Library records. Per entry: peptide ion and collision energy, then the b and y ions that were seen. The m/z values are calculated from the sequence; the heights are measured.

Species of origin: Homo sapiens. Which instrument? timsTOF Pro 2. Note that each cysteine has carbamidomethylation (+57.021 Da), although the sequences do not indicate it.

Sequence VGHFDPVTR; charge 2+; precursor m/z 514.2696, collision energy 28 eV
294.16	184	b3
375.24	154	y3
441.22	372	b4
472.29	999	y4
556.25	593	b5
587.31	495	y5
734.38	667	y6
752.37	188	b7
853.42	68	b8
871.44	126	y7
928.46	95	y8

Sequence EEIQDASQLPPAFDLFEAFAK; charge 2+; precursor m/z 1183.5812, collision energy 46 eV
365.22	152	y3
436.26	367	y4
565.30	354	y5
615.26	329	b5
686.30	310	b6
712.37	70	y6
773.33	177	b7
825.45	215	y7
901.39	999	b8
940.48	461	y8
1014.47	335	b9
1087.55	367	y9
1111.53	329	b10
1255.64	266	y11
1279.62	405	b12
1352.69	209	y12
1465.77	272	y13

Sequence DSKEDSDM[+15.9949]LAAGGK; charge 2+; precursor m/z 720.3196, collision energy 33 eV
261.16	803	y3
331.16	319	b3
332.19	659	y4
403.23	649	y5
460.20	999	b4
516.31	711	y6
575.23	855	b5
662.26	598	b6
663.35	443	y7
777.29	515	b7
778.38	309	y8
865.41	258	y9
924.33	453	b8
980.44	319	y10
1108.45	546	b10
1109.48	227	y11
1179.48	247	b11
1236.50	474	b12
1293.53	144	b13

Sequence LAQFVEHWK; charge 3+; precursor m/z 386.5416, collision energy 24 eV
313.19	477	b3
333.19	851	y2
423.22	799	y6^2
460.26	290	b4
470.25	574	y3
487.25	309	y7^2
506.26	438	b8^2
522.77	651	y8^2
599.29	831	y4
698.36	999	y5
845.43	973	y6
973.49	425	y7

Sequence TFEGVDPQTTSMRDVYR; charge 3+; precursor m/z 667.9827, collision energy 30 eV
249.12	185	b2
378.17	239	b3
435.19	162	b4
463.73	30	y7^2
514.25	199	y8^2
534.26	137	b5
552.28	116	y4
564.78	137	y9^2
628.81	134	y10^2
649.28	202	b6
677.33	290	y11^2
708.38	137	y5
734.85	427	y12^2
784.38	336	y13^2
812.89	999	y14^2
877.41	983	y15^2
926.45	60	y7
950.95	130	y16^2

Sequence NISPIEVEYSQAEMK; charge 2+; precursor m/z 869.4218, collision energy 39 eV
315.17	342	b3
606.29	742	y5
654.35	999	b6
693.32	342	y6
882.46	528	b8
985.43	557	y8
1084.50	314	y9
1213.54	956	y10
1423.68	557	y12
1510.71	143	y13

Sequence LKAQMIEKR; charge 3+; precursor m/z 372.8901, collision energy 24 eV
303.21	808	y2
402.72	426	y6^2
432.26	508	y3
438.24	759	y7^2
441.28	289	b4
502.29	999	y8^2
545.34	650	y4
572.32	224	b5
676.38	611	y5
685.41	300	b6
804.44	317	y6
875.48	617	y7

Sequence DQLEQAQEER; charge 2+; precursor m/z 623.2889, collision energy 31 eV
244.09	401	b2
304.16	197	y2
357.18	141	b3
433.20	310	y3
486.22	330	b4
561.26	321	y4
614.28	165	b5
632.30	542	y5
685.32	253	b6
760.36	999	y6
813.37	118	b7
889.40	660	y7
1002.49	424	y8
1071.46	150	b9

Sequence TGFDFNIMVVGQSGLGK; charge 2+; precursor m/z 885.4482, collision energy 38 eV
317.22	650	y3
568.24	452	b5
589.33	500	y6
646.35	923	y7
682.28	236	b6
745.42	886	y8
795.37	528	b7
844.49	999	y9
926.41	236	b8
975.53	94	y10
1088.61	207	y11
1124.54	94	b10
1309.62	94	b12

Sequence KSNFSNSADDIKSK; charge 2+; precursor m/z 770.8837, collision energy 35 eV
362.24	999	y3
564.28	536	b5
836.39	690	b8
951.42	227	b9
1064.52	639	y10
1066.44	350	b10
1179.53	247	b11
1211.59	989	y11
1394.65	422	b13